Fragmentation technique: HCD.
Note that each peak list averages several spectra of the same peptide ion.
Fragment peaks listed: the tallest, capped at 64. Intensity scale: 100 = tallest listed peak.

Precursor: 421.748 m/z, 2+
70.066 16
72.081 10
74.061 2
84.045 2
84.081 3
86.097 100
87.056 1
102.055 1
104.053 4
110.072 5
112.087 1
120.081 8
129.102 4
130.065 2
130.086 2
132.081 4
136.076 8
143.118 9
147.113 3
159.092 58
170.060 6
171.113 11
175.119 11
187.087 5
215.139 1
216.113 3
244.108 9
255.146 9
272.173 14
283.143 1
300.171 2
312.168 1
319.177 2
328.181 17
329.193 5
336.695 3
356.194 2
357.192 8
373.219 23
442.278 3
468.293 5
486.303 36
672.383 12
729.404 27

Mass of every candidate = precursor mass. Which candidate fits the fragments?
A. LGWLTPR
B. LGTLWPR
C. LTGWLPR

The answer is A.

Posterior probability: 99%
Assigned peaks:
- y_1 +R, 175.12
- y_2 +P, 272.17
- y_3 +T, 373.22
- y_4 +L, 486.30
- y_5 +W, 672.38
- y_5^2+, 336.70
- y_6 +G, 729.40
- b_2 +LG, 171.11
- b_3 +W, 357.19
- y_2-NH3, 255.15
- y_3-NH3, 356.19
- y_4-H2O, 468.29
- y_5-NH3^2+, 328.18
- a_2, 143.12
- a_3, 329.19
- int(LT), 215.14
- int(GW-CO), 216.11
- int(GW), 244.11
- int(WL), 300.17
- P immonium, 70.07
- T immonium, 74.06
- L/I immonium, 86.10
- R-NH3 immonium, 112.09
- W immonium, 159.09